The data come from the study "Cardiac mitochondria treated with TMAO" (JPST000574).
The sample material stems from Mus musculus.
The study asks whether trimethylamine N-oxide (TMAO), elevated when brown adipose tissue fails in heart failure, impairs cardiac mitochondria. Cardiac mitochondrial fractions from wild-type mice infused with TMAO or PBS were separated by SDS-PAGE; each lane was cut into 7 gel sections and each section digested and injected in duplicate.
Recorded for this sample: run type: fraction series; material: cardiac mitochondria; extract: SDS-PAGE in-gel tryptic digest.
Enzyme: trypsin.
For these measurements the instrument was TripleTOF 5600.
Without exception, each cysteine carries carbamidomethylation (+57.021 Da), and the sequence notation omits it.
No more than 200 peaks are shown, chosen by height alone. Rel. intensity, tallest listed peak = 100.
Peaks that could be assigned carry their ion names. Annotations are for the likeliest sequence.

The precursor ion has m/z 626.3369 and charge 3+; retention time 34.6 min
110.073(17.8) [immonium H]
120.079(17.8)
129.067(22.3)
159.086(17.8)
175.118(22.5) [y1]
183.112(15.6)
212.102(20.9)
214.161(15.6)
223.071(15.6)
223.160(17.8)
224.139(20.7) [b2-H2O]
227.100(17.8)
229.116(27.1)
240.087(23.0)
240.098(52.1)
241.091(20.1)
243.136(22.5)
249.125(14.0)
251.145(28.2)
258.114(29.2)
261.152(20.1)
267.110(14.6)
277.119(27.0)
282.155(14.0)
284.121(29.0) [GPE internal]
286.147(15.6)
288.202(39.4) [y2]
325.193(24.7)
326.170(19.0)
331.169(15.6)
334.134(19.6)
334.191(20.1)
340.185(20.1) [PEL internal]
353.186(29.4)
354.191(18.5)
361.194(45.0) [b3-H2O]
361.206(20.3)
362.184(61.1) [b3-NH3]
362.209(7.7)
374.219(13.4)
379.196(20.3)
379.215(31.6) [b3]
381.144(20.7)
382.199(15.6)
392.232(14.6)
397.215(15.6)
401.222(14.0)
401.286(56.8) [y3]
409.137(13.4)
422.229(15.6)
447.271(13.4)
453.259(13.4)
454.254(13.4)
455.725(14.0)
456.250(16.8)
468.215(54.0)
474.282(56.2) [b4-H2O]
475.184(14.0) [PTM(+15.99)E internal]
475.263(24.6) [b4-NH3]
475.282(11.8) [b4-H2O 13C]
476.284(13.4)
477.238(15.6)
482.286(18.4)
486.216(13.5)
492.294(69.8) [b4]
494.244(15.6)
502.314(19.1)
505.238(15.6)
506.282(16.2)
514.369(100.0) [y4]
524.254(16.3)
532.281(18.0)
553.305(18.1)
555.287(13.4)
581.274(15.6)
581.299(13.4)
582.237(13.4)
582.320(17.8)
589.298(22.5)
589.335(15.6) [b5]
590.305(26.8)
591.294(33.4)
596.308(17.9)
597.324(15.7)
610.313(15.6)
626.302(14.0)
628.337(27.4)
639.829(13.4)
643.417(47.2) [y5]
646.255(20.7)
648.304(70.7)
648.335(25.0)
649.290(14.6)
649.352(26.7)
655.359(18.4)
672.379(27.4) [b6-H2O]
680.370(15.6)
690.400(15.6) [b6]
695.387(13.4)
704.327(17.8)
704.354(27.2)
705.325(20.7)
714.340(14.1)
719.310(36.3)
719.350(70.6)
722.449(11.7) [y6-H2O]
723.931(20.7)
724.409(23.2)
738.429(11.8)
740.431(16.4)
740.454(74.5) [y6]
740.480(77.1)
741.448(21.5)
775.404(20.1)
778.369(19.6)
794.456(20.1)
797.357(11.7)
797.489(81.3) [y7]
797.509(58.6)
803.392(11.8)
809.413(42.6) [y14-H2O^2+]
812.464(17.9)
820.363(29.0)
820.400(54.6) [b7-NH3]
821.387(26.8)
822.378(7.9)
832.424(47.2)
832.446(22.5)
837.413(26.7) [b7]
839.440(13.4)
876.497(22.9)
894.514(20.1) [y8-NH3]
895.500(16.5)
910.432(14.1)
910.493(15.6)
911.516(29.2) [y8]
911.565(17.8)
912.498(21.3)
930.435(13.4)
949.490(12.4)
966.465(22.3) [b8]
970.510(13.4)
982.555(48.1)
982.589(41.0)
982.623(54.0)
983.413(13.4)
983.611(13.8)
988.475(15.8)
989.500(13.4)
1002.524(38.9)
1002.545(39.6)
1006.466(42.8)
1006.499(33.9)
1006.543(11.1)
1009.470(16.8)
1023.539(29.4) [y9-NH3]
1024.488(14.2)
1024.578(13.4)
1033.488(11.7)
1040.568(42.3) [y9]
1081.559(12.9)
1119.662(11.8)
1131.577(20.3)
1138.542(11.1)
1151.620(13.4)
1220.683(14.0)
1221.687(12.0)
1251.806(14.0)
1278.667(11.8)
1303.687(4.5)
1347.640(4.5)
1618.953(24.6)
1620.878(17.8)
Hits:
1. QLHIPTM(+15.99)ENGPELILR: 0.99
Elemental formula: C82H137N23O25S
Monoisotopic mass: 1875.9877 Da
Share of listed intensity explained: 28%
Bond coverage: 13 of 15
Protein's organism: Mus musculus
Observed mass: 1875.989 Da
Order not shown by the fragments: Q1-H3